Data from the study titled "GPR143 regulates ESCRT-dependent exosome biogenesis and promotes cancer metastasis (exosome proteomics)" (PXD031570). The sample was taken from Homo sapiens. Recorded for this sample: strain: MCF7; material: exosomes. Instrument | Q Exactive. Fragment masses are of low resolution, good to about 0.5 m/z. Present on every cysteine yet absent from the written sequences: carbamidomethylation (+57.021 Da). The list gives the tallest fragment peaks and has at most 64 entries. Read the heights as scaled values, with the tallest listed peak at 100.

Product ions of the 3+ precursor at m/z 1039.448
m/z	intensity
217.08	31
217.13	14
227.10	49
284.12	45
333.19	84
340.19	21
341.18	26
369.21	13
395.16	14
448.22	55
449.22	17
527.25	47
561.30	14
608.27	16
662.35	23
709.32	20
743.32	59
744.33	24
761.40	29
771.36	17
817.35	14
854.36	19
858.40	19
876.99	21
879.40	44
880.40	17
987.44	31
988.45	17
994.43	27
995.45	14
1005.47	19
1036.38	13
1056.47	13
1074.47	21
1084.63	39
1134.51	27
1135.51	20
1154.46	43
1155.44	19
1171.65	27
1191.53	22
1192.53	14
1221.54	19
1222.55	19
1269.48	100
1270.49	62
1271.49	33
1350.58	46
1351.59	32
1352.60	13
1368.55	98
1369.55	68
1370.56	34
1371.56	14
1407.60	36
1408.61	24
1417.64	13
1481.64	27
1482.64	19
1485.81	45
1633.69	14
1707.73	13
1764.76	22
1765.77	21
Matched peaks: none
Best hit: unknown
Neutral mass: 3115.322 Da